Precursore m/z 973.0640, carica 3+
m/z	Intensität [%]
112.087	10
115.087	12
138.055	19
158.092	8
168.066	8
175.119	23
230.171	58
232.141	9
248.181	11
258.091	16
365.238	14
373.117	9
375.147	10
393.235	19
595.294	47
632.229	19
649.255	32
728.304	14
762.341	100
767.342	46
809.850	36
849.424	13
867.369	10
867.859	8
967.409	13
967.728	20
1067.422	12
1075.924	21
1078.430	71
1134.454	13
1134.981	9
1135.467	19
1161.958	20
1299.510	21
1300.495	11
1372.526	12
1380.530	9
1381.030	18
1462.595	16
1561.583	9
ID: (+229.16)-YSDGDQC(+57.02)EDRPSGSPC(+57.02)DLPC(+57.02)C(+57.02)GR
Estimated probability: 99%
Modifications: a TMT 6/10/11-plex tag on the N-terminus, carbamidomethylation on C7, carbamidomethylation on C16, carbamidomethylation on C20 and carbamidomethylation on C21
Formula: C111[13C]4H178N35[15N]O45S4
Intensity explained: 78%
Observed mass: 2916.170 Da
Residues the ladder does not order: S2-D3, G4-D5, Q6-E8, P11-S14, P15-D17, P19-C21
Fragment assignments: imm(R-NH3) = 112.087 | y1-NH3+ = 158.092 | y1+ = 175.119 | intact tag = 230.171 | y2+ = 232.141 | int PC(+57.02) = 258.091 | a1+ = 365.238 | int PC(+57.02)D = 373.117 | y3-NH3+ = 375.147 | b1+ = 393.235 | b3+ = 595.294 | y5-NH3+ = 632.229 | y5+ = 649.255 | b10++ = 728.304 | y6+ = 762.341 | b5+ = 767.342 | y14++ = 809.850 | y15++ = 867.369 | y18-NH3++ = 1067.422 | y18++ = 1075.924 | b17++ = 1078.430 | y9+ = 1134.454 | b18++ = 1134.981 | y20++ = 1161.958 | b9+ = 1299.510 | y13+ = 1462.595

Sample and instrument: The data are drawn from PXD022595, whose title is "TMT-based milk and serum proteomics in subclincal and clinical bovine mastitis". The material is from Bos taurus. Protease for the digest: trypsin. Recorded on Q Exactive.